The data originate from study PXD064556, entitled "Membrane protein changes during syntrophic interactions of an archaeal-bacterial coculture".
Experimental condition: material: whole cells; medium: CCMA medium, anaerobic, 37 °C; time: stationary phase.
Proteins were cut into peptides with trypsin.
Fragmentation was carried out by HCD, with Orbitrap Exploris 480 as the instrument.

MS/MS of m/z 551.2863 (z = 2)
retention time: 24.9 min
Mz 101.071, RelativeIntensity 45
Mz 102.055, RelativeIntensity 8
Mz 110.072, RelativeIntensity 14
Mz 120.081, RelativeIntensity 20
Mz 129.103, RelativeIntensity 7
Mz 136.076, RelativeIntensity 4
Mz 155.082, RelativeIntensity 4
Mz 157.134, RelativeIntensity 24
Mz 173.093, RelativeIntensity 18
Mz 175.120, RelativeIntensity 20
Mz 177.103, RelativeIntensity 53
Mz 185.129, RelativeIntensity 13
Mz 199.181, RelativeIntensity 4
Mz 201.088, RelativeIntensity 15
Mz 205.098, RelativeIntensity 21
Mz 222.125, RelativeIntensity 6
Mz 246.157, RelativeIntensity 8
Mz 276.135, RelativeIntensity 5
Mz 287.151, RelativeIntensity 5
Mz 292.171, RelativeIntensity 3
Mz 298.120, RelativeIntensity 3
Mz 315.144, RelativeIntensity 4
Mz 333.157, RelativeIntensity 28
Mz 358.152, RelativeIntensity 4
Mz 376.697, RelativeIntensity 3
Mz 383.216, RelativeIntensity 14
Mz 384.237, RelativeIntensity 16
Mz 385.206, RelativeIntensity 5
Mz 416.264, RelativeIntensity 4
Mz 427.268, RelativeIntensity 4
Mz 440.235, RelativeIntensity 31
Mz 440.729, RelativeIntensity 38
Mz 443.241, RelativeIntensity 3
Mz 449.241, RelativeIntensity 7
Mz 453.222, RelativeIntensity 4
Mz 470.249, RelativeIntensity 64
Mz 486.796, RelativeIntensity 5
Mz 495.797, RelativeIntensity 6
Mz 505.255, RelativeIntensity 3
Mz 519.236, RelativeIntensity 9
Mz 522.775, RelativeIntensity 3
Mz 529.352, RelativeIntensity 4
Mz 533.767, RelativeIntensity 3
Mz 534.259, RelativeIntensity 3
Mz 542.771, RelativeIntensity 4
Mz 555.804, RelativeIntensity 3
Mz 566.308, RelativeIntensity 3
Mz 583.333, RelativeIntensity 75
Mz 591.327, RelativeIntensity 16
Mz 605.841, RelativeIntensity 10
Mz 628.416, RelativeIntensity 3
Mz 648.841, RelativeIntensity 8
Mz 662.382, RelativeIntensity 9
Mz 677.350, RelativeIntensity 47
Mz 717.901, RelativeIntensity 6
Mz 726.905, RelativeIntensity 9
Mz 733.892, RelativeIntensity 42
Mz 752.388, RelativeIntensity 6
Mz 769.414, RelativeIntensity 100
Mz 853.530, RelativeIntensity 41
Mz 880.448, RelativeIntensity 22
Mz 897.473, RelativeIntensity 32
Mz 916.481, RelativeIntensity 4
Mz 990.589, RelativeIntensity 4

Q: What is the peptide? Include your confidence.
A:
1. GFQWLSHAR (prob. 99%)

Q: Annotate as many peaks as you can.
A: 101.071 is Q immonium, 110.072 is H immonium, 120.081 is F immonium, 175.120 is y1, 177.103 is a2, 205.098 is b2, 246.157 is y2, 276.135 is int. FQ, 292.171 is y5^2, 315.144 is b3-18, 333.157 is b3, 376.697 is y6-17^2, 383.216 is y3, 385.206 is y6^2, 440.235 is y7-18^2, 440.729 is y7-17^2, 449.241 is y7^2, 453.222 is y4-17, 470.249 is y4, 519.236 is b4, 522.775 is y8^2, 542.771 is precursor-17^2, 566.308 is y5-17, 583.333 is y5, 752.388 is y6-17, 769.414 is y6, 880.448 is y7-17, 897.473 is y7
Probably mixed in: AEELGYHPQVILAGR (3+), giving 201.088 is b2, 416.264 is y4, 529.352 is y5, 628.416 is y6, 853.530 is y8, 990.589 is y9